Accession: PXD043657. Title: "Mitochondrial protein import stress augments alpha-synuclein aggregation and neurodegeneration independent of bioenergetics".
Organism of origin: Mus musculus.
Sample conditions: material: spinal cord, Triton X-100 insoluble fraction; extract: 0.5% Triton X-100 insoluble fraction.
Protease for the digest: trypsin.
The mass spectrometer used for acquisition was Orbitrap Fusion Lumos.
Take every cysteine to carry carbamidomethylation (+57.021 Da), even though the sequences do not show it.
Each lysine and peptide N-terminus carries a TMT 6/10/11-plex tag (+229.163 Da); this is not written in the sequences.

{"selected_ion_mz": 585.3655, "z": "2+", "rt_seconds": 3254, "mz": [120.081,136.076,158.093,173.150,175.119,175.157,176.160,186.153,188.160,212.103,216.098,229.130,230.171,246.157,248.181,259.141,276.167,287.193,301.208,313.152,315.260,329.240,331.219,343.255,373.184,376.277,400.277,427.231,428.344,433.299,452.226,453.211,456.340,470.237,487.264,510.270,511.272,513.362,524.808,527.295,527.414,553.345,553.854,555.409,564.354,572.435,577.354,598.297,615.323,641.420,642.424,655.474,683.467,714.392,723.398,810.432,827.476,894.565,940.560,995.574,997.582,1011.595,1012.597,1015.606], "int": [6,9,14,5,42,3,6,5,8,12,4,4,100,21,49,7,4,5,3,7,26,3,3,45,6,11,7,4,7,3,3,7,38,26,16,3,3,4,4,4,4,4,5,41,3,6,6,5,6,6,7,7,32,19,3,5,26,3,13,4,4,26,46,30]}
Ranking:
- LIVQPNTR (high, 99%)
Molecular formula: C49[13C]4H93N14[15N]O14
Mass error: +2.9 ppm
Explained intensity: 59%
Bonds covered: 6 of 7
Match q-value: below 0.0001
Protein: Dipeptidyl peptidase 3 (Dpp3, Q99KK7)
Residues: 671-678
Species: Mus musculus
Measured neutral mass: 1168.716 Da
Marked peaks: 175.119 is y1, 276.167 is y2, 487.264 is y4, 615.323 is y5, 714.392 is y6, 827.476 is y7, 343.255 is b1, 456.340 is b2, 555.409 is b3, 683.467 is b4, 894.565 is b6, 158.093 is y1-NH3, 259.141 is y2-NH3, 373.184 is y3-NH3, 470.237 is y4-NH3, 598.297 is y5-NH3, 315.260 is a1, 428.344 is a2, 527.414 is a3, 655.474 is a4, 212.103 is internal PN, 216.098 is internal NT, 313.152 is internal PNT, 230.171 is whole tag